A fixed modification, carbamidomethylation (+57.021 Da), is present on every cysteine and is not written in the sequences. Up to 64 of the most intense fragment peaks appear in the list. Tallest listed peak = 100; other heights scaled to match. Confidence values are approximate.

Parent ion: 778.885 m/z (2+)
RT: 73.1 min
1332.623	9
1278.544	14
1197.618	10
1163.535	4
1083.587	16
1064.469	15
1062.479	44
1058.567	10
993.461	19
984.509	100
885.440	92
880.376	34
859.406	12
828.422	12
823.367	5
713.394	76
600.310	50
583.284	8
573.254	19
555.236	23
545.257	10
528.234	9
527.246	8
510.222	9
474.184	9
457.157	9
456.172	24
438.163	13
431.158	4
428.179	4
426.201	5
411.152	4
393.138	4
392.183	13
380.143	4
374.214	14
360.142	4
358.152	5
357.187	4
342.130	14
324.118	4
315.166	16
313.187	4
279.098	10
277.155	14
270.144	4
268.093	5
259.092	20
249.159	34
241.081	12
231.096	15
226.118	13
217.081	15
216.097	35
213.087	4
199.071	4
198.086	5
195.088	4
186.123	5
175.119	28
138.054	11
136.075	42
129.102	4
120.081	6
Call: EETNVVGDLPEAQR (confidence 0.99)
Mods: none
Formula: C64H105N19O26
Calculated mass: 1555.7478 Da
Bonds covered: 10 of 13
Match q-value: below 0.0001
Order taken from the database: P10-E11, A12-Q13
Labelled peaks:
175.119 → y1
198.086 → int TN-18
216.097 → int TN
231.096 → a2
241.081 → b2-18
259.092 → b2
313.187 → int NVV
315.166 → int TNV
342.130 → b3-18
357.187 → y3-17
360.142 → b3
374.214 → y3
426.201 → int PEAQ
456.172 → b4-18
457.157 → b4-17
474.184 → b4
545.257 → a5
555.236 → b5-18
573.254 → b5
583.284 → y5-17
600.310 → y5
713.394 → y6
828.422 → y7
885.440 → y8
984.509 → y9
1083.587 → y10
1197.618 → y11

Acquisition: This one is from Glycine max. Leaf protein extracted with a plant total protein kit after methanol/acetone washes, tryptic digestion, shotgun LC-MS/MS on Orbitrap, Mascot search against soybean RefSeq. Experimental condition: material: leaf; setting: growth chamber, vermiculite; time: 28 days after planting. For digestion, trypsin was used. Mass spectrometer used: Q Exactive HF.